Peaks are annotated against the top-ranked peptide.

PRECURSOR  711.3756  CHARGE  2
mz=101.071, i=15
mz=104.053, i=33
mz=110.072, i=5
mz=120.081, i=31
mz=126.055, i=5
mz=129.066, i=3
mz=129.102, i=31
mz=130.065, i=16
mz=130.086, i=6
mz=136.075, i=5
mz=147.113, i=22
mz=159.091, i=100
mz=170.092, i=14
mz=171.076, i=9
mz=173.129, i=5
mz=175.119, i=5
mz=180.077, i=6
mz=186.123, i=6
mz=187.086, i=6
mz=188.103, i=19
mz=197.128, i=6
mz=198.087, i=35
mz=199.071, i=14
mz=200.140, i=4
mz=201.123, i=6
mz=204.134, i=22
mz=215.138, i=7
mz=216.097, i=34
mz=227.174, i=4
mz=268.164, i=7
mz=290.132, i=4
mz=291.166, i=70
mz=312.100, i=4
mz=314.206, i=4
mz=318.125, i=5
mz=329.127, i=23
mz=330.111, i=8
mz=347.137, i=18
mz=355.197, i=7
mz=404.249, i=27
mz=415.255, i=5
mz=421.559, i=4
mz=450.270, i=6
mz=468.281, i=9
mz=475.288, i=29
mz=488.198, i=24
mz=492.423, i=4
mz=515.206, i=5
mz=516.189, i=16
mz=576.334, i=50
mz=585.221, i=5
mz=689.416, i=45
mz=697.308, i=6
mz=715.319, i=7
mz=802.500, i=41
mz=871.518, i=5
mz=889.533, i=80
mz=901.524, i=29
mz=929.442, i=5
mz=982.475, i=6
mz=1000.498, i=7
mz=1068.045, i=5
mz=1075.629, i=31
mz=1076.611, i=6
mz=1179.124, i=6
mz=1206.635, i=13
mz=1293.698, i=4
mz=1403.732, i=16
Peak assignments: y1 +K 147.11; y2 +G 204.13; y3 +S 291.17; y4 +L 404.25; y5 +A 475.29; y6 +T 576.33; y7 +L 689.42; y8 +L 802.50; y9 +S 889.53; y12 +SMW 1293.70; b2 +QS 216.10; b3 +M 347.14; y1-H2O 129.10; y1-NH3 130.09; y2-H2O 186.12; y9-H2O 871.52; b2-H2O 198.09; b2-NH3 199.07; b3-H2O 329.13; b3-NH3 330.11; b4-H2O 515.21; b4-NH3 516.19; b6-H2O 715.32; b9-H2O 1000.50; a1 101.07; a2 188.10; int(SL-CO) 173.13; int(LT-H2O) 197.13; int(SL) 201.12; int(LT) 215.14; int(LL) 227.17; int(MW-CO) 290.13; int(SLL) 314.21; int(MW) 318.13; int(SLLT) 415.26; immonium M 104.05; immonium W 159.09
Best hit: QSMWSLLTALSGK
Est. probability: 0.99
PTMs: none
Elemental formula: C63H104N16O19S
Theoretical neutral mass: 1420.7384 Da
Backbone bonds with an ion: 12 of 12
Protein's organism: Homo sapiens

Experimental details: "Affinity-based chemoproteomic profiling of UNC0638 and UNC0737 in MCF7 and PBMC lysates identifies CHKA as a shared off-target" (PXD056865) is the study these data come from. The biological source of the sample is Homo sapiens. Recorded for this sample: strain: MCF7; material: whole cell lysate; extract: affinity pull-down on immobilised UNC0965 (biotinylated UNC0638). Proteins were subjected to digestion with trypsin. Which instrument? Q Exactive. Multiply charged fragments may be listed at their singly charged m/z, since the data were charge-deconvoluted.